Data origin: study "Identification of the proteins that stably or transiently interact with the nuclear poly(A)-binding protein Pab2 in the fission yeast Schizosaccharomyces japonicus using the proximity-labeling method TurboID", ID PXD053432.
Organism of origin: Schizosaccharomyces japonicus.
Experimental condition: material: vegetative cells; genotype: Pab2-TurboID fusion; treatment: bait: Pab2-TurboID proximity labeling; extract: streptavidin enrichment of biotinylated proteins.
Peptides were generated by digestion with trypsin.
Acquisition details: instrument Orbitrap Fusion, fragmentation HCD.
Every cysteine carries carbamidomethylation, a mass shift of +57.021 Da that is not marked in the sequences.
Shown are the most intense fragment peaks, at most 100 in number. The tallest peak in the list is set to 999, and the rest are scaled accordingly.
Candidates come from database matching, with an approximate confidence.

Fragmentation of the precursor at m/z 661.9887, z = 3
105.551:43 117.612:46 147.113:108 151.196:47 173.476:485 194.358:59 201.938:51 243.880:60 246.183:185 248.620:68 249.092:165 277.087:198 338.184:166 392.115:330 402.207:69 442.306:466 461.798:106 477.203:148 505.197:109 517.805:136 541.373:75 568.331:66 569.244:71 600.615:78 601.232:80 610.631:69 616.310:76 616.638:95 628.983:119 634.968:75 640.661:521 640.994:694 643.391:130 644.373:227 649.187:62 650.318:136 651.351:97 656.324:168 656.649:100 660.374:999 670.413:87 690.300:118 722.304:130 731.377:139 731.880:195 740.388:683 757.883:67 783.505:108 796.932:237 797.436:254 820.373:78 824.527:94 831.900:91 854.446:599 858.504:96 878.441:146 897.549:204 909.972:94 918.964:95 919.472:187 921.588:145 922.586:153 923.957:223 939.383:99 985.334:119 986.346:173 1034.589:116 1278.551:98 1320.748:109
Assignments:
147.113  y1
246.183  y2
249.092  a2
277.087  b2
392.115  b3
442.306  y4
477.203  a4
505.197  b4
517.805  y9^2
541.373  y5
568.331  y10^2
601.232  b10^2
640.661  prec-CH4SO^3
640.994  prec-CH4SO^3+i
656.324  prec-NH3^3
660.374  y12^2
670.413  y6
722.304  b12^2
731.377  y13-H2O^2
731.880  y13-NH3^2
740.388  y13^2
783.505  y7
796.932  y14^2
797.436  y14^2+i
820.373  b14^2
854.446  y15^2
897.549  y8
909.972  y16-H2O^2
918.964  y16^2
919.472  y16^2+i
1034.589  y9
Assignment: M(ox)EDICPSTHNLEVPVVK
Probability correct: 0.99
Not ruled out: none close
Modifications: oxidation on M1 | Molecular formula: C84H138N22O29S2 | Share of listed intensity explained: 64% | Bonds covered: 15 of 16 | Protein match: Eukaryotic translation initiation factor 5A (tif512, B6K190) | Protein positions: 70-86 | Organism: Schizosaccharomyces japonicus | Order not shown by the fragments: P6-S7